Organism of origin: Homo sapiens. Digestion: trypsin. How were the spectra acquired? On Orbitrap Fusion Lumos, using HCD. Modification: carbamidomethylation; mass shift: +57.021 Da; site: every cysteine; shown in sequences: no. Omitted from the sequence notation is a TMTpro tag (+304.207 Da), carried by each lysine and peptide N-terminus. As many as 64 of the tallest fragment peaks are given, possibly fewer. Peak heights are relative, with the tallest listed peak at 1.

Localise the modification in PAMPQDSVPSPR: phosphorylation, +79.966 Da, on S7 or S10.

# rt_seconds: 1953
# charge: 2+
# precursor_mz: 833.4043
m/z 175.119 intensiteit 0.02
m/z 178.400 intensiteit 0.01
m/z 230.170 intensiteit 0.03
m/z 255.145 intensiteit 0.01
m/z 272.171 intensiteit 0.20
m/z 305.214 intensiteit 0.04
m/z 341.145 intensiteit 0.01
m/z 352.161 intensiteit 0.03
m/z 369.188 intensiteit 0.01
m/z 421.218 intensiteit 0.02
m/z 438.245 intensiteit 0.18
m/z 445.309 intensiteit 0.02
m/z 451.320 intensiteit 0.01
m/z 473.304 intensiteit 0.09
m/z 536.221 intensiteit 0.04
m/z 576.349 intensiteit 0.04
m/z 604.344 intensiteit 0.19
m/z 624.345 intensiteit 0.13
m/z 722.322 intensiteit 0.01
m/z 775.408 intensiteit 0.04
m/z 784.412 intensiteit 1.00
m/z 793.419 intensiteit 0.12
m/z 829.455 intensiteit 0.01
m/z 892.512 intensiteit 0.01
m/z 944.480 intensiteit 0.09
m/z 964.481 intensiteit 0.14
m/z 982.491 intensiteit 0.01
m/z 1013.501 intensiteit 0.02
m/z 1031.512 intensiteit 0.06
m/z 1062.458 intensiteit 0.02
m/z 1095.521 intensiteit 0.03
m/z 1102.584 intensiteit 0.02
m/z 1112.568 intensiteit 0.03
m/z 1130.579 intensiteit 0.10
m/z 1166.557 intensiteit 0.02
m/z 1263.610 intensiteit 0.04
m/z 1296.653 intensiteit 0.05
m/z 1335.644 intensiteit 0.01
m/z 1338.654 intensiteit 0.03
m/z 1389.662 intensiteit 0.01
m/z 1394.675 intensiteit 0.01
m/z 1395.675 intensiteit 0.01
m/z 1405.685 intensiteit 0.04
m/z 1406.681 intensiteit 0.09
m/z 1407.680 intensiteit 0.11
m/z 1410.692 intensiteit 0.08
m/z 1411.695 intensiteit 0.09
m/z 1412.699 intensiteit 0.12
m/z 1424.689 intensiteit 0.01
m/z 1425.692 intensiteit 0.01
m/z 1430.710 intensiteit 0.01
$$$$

The residue carrying it is S10: PAMPQDSVPS(ph)PR. Modification at S10 explains y(4) at 536.221, b(7) at 1031.512 and b(8) at 1130.579; modification at S7 does not.

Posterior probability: 99%
Annotated peaks:
- 784.41: p-H3PO4++
- 272.17: y(2)
- 604.34: b(3)
- 438.25: y(4)-H3PO4
- 964.48: y(9)-H3PO4
- 624.35: y(6)-H3PO4
- 1130.58: b(8)
- 944.48: b(6)
- 473.30: b(2)
- 1031.51: b(7)
- 1296.65: b(10)-H3PO4
- 536.22: y(4)
- 576.35: a(3)
- 305.21: tag ion
- 1095.52: y(10)-H3PO4
- 1112.57: b(8)-H2O
- 1102.58: a(8)
- 175.12: y(1)
- 1013.50: b(7)-H2O
- 1166.56: y(11)-H3PO4
- 1062.46: y(9)
- 445.31: a(2)
- 829.46: b(5)
- 341.15: int(PQD)
- 722.32: y(6)
- 255.15: y(2)-NH3